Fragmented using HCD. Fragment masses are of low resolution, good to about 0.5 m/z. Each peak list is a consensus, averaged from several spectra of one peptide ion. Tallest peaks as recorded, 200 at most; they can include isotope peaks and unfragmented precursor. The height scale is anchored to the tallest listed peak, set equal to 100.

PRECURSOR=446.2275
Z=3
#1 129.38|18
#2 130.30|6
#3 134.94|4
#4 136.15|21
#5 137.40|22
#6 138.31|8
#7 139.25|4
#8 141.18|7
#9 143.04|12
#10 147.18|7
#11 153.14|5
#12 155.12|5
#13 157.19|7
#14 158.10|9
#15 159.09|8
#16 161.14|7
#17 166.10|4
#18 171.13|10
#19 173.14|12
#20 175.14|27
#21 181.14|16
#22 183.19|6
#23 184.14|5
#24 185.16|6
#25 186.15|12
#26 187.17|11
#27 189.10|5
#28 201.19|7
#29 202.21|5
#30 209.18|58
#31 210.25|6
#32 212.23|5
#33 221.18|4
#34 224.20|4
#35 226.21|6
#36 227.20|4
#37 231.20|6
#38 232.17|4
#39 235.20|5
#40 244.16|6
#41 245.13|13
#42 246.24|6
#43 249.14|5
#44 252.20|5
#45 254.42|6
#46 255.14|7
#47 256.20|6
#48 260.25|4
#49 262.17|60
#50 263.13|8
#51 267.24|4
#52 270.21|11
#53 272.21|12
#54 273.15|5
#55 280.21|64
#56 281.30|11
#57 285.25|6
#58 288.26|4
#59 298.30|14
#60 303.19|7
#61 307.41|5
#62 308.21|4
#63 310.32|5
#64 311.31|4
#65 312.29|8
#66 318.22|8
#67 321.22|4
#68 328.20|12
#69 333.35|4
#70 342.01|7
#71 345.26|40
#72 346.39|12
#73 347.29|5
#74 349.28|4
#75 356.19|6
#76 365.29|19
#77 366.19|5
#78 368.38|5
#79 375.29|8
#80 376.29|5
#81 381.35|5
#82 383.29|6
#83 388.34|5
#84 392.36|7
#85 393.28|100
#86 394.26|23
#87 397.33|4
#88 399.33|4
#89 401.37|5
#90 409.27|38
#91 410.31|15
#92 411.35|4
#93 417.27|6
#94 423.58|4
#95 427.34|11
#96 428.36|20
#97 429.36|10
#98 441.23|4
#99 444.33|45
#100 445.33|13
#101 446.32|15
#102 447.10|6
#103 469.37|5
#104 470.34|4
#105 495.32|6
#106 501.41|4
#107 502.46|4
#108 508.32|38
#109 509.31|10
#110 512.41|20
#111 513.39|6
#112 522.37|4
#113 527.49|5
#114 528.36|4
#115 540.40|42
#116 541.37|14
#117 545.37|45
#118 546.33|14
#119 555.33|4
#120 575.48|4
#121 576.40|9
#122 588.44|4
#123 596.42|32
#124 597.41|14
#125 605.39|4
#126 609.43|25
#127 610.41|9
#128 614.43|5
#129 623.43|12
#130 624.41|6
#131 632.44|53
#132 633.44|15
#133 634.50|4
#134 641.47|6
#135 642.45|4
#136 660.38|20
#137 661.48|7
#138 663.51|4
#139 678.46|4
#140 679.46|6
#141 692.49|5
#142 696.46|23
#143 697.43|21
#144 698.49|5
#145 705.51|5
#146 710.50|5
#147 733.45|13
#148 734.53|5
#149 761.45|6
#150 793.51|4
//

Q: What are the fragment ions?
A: 393.28 (b4), 280.21 (b3), 262.17 (y2), 209.18 (b2), 540.40 (b5), 409.27 (y3), 508.32 (y4), 175.14 (y1), 609.43 (y5), 696.46 (y6), 394.26 (b4 13C), 512.41 (a5), 181.14 (a2), 410.31 (y3 13C), 541.37 (b5 13C), 623.43 (b6-H2O), 509.31 (y4 13C), 610.41 (y5 13C), 641.47 (b6), 624.41 (b6-H2O 13C)

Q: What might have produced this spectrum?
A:
1. HAALFTSTVM[Oxidation]SR (near certain)

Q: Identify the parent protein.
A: Thiamine thiazole synthase 2, chloroplastic (THI1-2, Q41739), residues 164 to 175.

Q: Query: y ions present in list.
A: y1, y2, y3, y4, y5 and y6.